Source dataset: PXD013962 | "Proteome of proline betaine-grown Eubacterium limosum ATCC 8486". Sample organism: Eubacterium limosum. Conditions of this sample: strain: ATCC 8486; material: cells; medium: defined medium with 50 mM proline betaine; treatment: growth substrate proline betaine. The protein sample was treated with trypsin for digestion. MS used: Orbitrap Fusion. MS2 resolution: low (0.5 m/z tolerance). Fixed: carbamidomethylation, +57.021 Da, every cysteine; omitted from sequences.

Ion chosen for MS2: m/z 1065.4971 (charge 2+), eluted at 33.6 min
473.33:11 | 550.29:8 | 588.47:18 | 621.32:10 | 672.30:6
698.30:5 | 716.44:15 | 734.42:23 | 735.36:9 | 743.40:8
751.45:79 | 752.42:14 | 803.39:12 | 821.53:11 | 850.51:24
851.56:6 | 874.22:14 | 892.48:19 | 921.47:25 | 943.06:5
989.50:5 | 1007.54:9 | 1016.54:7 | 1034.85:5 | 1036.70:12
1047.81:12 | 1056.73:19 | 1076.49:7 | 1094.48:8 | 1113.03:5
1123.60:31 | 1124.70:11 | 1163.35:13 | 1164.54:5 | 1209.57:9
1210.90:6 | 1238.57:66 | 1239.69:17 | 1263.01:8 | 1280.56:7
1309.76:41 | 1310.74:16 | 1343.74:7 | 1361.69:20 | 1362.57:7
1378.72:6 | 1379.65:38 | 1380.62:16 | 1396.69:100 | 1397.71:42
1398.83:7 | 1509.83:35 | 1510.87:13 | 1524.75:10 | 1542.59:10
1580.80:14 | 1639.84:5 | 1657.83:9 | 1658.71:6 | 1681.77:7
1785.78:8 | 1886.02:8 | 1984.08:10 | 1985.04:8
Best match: GEDFTALSADSDAVYDQVVK
Match confidence: 99%
Chemical formula: C92H140N22O36
Precursor error: -0.2 ppm
Bond coverage: 14 of 19
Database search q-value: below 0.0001
Measured neutral mass: 2128.980 Da
Order not fixed by the main ion series: G1-F4, V18-K20
Matched peaks:
y4	473.33
y5	588.47
y6	751.45
y7	850.51
y8	921.47
y9	1036.70
y10	1123.60
y11	1238.57
y12	1309.76
y13	1396.69
y14	1509.83
y15	1580.80
y16	1681.77
b5	550.29
b6	621.32
b7	734.42
b8	821.53
b9	892.48
b10	1007.54
b11	1094.48
b12	1209.57
b13	1280.56
b14	1379.65
b15	1542.59
b16	1657.83
b17	1785.78
y13-H2O	1378.72
b7-H2O	716.44
b8-H2O	803.39
b10-H2O	989.50
b11-H2O	1076.49
b14-H2O	1361.69
b15-H2O	1524.75
b16-H2O	1639.84
p-H2O^2+	1056.73
b7 M+1	735.36
y6 M+1	752.42
y7 M+1	851.56
y10 M+1	1124.70
y11 M+1	1239.69
y12 M+1	1310.74
b14-H2O M+1	1362.57
b14 M+1	1380.62
y13 M+1	1397.71
y14 M+1	1510.87
b16 M+1	1658.71